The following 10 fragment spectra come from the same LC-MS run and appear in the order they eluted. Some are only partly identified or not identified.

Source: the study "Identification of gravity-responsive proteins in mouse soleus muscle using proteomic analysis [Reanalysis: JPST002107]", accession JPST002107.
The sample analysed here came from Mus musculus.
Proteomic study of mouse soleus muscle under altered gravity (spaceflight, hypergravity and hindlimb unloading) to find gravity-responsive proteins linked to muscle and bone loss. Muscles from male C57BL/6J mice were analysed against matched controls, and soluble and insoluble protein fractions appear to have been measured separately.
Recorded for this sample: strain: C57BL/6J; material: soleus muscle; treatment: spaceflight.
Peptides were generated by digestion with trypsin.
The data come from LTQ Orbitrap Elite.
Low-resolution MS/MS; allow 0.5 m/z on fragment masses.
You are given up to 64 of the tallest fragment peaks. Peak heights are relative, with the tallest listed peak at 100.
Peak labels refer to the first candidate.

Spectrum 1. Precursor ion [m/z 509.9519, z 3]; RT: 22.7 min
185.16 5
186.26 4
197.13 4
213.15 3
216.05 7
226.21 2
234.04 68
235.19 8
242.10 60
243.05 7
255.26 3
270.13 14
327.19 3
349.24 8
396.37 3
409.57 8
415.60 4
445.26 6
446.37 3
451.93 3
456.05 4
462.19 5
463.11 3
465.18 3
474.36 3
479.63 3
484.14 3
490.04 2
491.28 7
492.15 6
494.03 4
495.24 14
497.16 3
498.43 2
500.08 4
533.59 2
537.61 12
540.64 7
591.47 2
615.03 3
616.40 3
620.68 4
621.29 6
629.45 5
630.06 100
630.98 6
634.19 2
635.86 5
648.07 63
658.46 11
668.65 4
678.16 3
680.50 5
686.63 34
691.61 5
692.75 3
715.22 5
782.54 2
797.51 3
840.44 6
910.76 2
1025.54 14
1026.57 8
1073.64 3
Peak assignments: -
Proposed sequence: no confident match
Measured neutral mass: 1526.834 Da

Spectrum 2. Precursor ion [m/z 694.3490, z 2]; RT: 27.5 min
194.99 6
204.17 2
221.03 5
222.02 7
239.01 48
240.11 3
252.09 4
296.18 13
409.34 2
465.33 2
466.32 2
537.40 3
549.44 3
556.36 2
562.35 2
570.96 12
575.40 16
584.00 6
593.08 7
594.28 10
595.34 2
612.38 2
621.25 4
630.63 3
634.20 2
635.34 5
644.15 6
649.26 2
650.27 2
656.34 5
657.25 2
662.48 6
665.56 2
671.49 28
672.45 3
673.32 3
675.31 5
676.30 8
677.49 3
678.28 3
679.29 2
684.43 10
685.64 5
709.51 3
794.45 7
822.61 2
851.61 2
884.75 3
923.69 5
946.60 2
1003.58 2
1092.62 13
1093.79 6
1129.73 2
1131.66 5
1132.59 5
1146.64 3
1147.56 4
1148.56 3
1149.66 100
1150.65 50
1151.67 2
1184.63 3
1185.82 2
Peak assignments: -
Proposed sequence: not identified
Measured neutral mass: 1386.683 Da

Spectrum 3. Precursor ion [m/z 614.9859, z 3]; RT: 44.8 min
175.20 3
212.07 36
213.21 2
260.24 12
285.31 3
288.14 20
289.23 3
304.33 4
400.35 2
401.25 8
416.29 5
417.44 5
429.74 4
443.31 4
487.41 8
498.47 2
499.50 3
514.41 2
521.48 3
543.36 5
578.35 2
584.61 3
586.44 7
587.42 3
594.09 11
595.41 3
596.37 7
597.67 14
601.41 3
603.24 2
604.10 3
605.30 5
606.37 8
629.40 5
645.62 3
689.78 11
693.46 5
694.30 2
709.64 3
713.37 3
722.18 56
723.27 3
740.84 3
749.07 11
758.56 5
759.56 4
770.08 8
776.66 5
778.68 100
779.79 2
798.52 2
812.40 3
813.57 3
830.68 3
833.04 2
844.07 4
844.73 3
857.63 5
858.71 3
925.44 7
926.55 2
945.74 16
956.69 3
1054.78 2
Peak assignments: 175.20 y1; 260.24 a2; 288.14 b2 or y2; 401.25 b3; 521.48 y10^2; 543.36 y5; 693.46 y13^2; 722.18 y14^2; 758.56 y7; 778.68 y15^2 or b15^2; 844.07 y16^2
Proposed sequence: (+57.02)-VMLGETNPADSKPGTIR [likely, 70%]; or something unlisted [unlikely, 30%]
Measured neutral mass: 1841.936 Da

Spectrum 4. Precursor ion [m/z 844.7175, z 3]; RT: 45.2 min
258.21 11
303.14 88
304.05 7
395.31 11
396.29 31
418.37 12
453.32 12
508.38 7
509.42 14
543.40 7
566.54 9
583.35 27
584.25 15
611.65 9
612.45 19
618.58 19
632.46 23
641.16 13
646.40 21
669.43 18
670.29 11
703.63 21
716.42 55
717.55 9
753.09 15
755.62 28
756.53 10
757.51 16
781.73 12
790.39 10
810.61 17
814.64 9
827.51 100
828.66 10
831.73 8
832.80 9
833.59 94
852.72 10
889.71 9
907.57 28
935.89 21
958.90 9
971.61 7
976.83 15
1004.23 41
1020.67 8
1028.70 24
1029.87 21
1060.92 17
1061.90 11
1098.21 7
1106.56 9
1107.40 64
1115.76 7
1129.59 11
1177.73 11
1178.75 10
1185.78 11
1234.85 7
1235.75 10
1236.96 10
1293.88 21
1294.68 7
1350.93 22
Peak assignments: 258.21 b2-H2O; 303.14 y3; 395.31 b3-H2O; 396.29 b3-NH3; 418.37 y4; 509.42 b4-NH3; 583.35 y11^2; 618.58 y6; 646.40 b5-NH3; 669.43 y12^2; 753.09 b12^2; 755.62 y7; 756.53 y7 iso1; 781.73 b13^2; 833.59 y16-H2O^2; 889.71 b15^2; 935.89 y17^2; 971.61 y9; 1004.23 y18^2; 1028.70 y10; 1060.92 y19^2; 1115.76 b19^2; 1177.73 b10-H2O; 1178.75 b10-H2O iso1
Proposed sequence: QFHLHWGSSDD(+57.02)HGSEHTVDGVK [unlikely, 25%]; or QFHLHWGSSDDH(+57.02)GSEHTVDGVK [unlikely, 25%]; or QFHLHWGSSD(+57.02)DHGSEHTVDGVK [unlikely, 15%]; or something unlisted [unlikely, 35%]
Measured neutral mass: 2531.131 Da

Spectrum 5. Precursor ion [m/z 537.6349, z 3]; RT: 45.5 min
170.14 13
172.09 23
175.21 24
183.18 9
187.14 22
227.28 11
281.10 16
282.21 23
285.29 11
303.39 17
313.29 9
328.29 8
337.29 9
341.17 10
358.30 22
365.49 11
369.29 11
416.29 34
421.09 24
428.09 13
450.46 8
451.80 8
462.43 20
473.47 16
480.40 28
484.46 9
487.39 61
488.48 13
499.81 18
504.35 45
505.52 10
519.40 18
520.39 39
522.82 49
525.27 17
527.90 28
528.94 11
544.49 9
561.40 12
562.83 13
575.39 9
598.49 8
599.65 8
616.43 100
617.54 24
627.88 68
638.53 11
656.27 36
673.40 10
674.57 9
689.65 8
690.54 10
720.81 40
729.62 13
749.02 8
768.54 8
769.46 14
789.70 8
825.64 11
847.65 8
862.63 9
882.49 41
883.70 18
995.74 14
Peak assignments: 172.09 b2; 175.21 y1; 285.29 y2-H2O; 303.39 y2; 358.30 b4; 365.49 y6^2; 416.29 y3; 487.39 y4; 488.48 y4 iso1; 562.83 b11^2; 598.49 b12^2 or y5-H2O; 616.43 y5; 617.54 y5 iso1; 627.88 y11^2; 720.81 y13^2; 729.62 y6; 749.02 y14^2; 769.46 b8; 882.49 b9
Proposed sequence: (+57.02)-GGGEPKGELLEAIKR [possible, 40%]; or GGGE(+57.02)PKGELLEAIKR [unlikely, 20%]; or GGGEPK(+57.02)GELLEAIKR [unlikely, 5%]; or something unlisted [unlikely, 35%]
Measured neutral mass: 1609.883 Da

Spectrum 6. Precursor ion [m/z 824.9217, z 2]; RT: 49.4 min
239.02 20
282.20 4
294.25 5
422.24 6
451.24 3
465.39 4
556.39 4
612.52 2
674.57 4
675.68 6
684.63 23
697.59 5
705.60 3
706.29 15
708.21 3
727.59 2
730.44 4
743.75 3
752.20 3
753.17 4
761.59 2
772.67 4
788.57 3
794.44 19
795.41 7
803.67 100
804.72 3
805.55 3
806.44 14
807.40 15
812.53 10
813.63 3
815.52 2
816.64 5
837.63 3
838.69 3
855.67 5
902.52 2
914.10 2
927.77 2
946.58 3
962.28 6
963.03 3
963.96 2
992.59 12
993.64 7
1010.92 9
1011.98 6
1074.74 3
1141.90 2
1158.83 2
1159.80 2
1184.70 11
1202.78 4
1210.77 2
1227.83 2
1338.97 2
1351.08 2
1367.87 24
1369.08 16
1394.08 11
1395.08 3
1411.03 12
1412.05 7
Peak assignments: 239.02 b2; 294.25 y2; 422.24 y3; 465.39 b4; 684.63 y5; 706.29 y11^2; 794.44 b7; 795.41 b7 iso1; 837.63 y6-H2O; 855.67 y6; 1184.70 y9; 1227.83 b10; 1411.03 y11; 1412.05 y11 iso1
Proposed sequence: THPETLDK(+43.01)FDKFK [possible, 40%]; or (+43.01)-THPETLDKFDKFK [unlikely, 20%]; or something unlisted [possible, 40%]
Measured neutral mass: 1647.829 Da

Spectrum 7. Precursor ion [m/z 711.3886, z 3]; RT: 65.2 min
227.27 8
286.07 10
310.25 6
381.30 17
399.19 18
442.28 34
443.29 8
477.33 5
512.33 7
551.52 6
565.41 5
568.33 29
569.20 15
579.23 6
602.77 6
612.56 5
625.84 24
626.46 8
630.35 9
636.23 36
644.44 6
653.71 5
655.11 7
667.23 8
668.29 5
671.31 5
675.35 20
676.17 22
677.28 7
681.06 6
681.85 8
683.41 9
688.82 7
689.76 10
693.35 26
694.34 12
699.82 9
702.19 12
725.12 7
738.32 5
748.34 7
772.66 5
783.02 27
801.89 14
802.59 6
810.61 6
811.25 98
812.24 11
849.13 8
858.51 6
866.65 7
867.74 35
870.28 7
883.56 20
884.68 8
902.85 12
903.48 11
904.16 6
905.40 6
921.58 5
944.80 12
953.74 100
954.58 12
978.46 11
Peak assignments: 227.27 b2; 381.30 b4-H2O; 399.19 b4; 442.28 y8^2; 512.33 b5; 636.23 y18^3; 675.35 y12^2; 801.89 y15-H2O^2; 811.25 y15^2; 867.74 y16^2; 883.56 y8; 884.68 y8 iso1; 902.85 y17^2; 953.74 y18^2
Proposed sequence: LITAIGDVVN(+0.98)HDPAVGDRLR [confident, 98%]
PTMs: deamidation on N10
Matched intensity: 48%
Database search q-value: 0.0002
Taxon: Mus musculus
Measured neutral mass: 2131.144 Da
Residues the ladder does not order: G6-V8, V9-D12, P13-R20

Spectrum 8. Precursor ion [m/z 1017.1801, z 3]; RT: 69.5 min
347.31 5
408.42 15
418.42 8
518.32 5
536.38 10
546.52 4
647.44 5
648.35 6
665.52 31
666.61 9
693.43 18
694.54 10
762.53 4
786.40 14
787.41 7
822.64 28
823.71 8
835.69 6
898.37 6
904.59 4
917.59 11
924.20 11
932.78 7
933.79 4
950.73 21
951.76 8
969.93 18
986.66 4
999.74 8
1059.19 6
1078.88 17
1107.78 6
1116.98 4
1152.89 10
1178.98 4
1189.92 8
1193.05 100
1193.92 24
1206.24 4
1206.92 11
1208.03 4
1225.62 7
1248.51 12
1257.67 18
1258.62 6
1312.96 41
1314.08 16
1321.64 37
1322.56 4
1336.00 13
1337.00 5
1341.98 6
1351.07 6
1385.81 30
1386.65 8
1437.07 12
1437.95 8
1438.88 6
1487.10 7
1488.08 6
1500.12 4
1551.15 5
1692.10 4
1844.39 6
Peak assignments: 408.42 b4; 418.42 y4; 536.38 b5; 546.52 y5; 647.44 b6-H2O; 665.52 b6; 666.61 b6 iso1; 693.43 y6; 694.54 y6 iso1; 762.53 b7; 822.64 y7; 823.71 y7 iso1; 950.73 y8; 951.76 y8 iso1; 969.93 y25^3; 986.66 b18^2; 1078.88 y9; 1193.05 y21^2; 1206.92 b12-NH3; 1208.03 b12-NH3 iso1; 1257.67 y22^2; 1312.96 y23-H2O^2; 1321.64 y23^2; 1385.81 y24^2; 1500.12 b14
Proposed sequence: AAHKQEPGLGFSFELTEQ(+0.98)QKEFQATAR [possible, 50%]; or AAHKQEPGLGFSFELTEQQ(+0.98)KEFQATAR [unlikely, 20%]; or AAHKQEPGLGFSFELTEQQKEFQATAR isolated at M+1 [unlikely, 10%]; or something unlisted [unlikely, 20%]
Measured neutral mass: 3048.518 Da

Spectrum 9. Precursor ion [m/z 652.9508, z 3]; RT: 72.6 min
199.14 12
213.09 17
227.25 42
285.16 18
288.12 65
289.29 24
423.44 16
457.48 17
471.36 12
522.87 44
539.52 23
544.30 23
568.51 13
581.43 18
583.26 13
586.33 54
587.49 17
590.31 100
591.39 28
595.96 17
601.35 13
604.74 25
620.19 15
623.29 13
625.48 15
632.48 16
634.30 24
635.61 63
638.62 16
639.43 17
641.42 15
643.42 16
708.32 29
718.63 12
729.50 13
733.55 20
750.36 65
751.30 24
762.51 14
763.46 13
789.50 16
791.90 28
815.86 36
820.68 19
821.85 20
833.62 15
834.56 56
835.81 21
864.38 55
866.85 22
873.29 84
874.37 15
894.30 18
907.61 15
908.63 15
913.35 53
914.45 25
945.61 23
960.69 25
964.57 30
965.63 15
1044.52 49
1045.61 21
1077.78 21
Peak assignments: 288.12 b4^2; 457.48 y7^2; 522.87 b8^2; 590.31 y5; 591.39 y5 iso1; 635.61 y10^2; 750.36 y6; 751.30 y6 iso1; 834.56 y13^2; 913.35 y7; 914.45 y7 iso1; 1044.52 b8; 1045.61 b8 iso1
Proposed sequence: (+43.01)-FVFHNEQVYC(+57.02)PDC(+57.02)AK [likely, 80%]; or something unlisted [unlikely, 20%]
Measured neutral mass: 1955.831 Da

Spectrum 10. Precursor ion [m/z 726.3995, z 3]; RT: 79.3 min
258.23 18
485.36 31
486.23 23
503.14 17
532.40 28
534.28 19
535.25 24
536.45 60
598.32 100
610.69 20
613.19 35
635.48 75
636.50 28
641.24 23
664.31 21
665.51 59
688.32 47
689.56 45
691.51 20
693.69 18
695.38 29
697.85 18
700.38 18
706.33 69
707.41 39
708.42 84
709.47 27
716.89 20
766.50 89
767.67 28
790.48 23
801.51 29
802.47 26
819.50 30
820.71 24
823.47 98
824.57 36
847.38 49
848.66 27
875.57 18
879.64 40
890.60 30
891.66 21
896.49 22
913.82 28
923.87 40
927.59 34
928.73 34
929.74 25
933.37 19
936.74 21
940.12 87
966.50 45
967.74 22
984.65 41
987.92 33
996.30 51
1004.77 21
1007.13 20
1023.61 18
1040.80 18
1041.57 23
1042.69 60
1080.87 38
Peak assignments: 485.36 b4; 665.51 y6; 706.33 b13^2; 766.50 y7; 767.67 y7 iso1; 790.48 y15^2; 847.38 y16^2; 879.64 y8; 923.87 b17^2; 966.50 y9; 984.65 b9; 987.92 b18^2; 1007.13 b19-H2O^2
Proposed sequence: (+57.02)-AVEKLSVEALNSLTGEFKGK [possible, 40%]; or AVEK(+57.02)LSVEALNSLTGEFKGK [unlikely, 15%]; or AVE(+57.02)KLSVEALNSLTGEFKGK [unlikely, 10%]; or something unlisted [unlikely, 35%]
Measured neutral mass: 2176.177 Da